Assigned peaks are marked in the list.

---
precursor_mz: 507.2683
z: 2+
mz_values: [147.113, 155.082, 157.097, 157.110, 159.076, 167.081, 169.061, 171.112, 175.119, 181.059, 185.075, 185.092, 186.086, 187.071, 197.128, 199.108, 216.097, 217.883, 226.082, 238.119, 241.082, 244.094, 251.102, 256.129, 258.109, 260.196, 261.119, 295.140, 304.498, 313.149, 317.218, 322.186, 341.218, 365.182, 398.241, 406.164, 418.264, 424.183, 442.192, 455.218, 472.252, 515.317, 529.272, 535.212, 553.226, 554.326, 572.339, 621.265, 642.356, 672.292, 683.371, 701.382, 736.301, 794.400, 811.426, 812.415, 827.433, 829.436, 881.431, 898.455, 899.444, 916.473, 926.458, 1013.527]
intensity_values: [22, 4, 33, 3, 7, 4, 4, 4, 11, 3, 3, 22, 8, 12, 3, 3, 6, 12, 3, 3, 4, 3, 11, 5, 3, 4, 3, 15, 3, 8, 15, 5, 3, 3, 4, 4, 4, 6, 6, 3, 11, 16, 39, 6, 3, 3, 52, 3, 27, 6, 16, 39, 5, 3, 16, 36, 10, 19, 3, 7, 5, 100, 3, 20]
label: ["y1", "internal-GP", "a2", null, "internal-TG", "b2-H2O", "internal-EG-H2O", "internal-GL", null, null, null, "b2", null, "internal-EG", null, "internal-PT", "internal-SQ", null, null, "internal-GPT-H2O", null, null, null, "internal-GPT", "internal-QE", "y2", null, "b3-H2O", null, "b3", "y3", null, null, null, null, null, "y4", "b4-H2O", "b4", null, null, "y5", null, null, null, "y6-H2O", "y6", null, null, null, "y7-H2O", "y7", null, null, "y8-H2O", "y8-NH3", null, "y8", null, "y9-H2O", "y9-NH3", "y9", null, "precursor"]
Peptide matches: {"PSQEGPTGLK": "99%"}
Mods: none
Molecular formula: C43H72N12O16
Calculated mass: 1012.5189 Da
Explained intensity: 71%
Protein: Sequestosome-1 (SQSTM1, Q13501)
Observed mass: 1012.522 Da
Cleavage: one end was not made by the enzyme

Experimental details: The sample comes from Homo sapiens. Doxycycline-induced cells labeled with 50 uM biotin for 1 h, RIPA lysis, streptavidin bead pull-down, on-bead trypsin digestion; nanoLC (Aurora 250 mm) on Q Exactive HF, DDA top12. Cleaved with trypsin. Instrument for these spectra: Q Exactive HF. Processing: isotope clusters collapsed and converted to charge 1; other peaks left as measured.